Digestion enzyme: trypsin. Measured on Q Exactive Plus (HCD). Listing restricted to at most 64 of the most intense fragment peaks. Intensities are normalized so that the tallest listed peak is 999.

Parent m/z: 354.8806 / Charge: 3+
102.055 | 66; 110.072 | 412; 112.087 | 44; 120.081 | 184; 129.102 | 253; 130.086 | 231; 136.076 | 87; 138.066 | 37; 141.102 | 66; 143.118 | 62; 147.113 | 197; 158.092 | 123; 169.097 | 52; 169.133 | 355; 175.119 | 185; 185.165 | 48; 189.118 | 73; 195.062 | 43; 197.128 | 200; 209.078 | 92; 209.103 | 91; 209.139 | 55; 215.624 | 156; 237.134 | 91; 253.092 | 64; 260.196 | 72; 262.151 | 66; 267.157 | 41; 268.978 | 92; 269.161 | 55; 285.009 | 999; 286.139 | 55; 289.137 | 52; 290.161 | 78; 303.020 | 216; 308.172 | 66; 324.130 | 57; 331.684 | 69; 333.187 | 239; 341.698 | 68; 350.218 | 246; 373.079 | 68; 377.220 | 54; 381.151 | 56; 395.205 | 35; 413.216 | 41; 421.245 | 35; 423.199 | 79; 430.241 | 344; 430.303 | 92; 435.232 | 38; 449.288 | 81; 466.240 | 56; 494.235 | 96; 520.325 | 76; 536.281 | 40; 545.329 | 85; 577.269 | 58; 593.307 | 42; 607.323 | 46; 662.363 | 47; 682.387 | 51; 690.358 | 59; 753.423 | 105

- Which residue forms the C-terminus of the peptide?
  K, lysine.

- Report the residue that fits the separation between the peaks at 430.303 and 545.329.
  The gap is 115.026, which matches aspartate (D), residue mass 115.027.

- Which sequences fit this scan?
  1. LPVAHDGLLK: very strong

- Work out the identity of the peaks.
  110.072: H immonium, 129.102: y1-H2O, 130.086: y1-NH3, 147.113: y1, 260.196: y2, 286.139: internal-DGL, 308.172: internal-VAH, 324.130: internal-AHD, 333.187: y6-NH3^2, 341.698: y6^2, 377.220: y7^2, 381.151: internal-AHDG, 423.199: internal-VAHD, 430.303: y4, 545.329: y5, 577.269: internal-PVAHDG, 662.363: a7, 682.387: y6, 690.358: b7, 753.423: y7

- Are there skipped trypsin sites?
  None present.

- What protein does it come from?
  Stromal processing peptidase, chloroplastic (SPP, Q9FIH8), residues 1037 to 1046 (other genes whose proteins hold it: 3).

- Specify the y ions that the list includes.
  y1, y2, y4, y5, y6 and y7.